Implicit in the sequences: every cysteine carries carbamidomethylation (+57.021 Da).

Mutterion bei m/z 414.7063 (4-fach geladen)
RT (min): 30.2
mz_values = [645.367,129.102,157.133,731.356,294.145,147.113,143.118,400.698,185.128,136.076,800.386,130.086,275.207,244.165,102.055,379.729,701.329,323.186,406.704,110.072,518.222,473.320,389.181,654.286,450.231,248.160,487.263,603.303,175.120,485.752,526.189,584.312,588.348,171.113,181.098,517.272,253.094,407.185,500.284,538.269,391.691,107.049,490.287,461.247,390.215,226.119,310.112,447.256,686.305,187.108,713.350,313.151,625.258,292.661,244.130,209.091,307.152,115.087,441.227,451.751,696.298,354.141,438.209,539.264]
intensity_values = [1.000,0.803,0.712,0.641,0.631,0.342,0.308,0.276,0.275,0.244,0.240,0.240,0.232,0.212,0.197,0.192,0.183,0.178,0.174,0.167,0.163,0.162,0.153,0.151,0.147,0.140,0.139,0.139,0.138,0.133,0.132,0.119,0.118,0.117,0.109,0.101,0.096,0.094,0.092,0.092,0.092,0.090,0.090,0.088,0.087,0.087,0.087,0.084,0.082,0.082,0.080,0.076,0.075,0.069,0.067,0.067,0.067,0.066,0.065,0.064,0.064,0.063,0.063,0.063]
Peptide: not identified
Neutral mass: 1654.796 Da

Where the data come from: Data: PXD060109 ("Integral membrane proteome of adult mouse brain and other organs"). Organism: Mus musculus. Sample conditions: genotype: wild type; material: kidney; extract: integral membrane fraction (carbonate-extracted); time: adult. Protease: trypsin.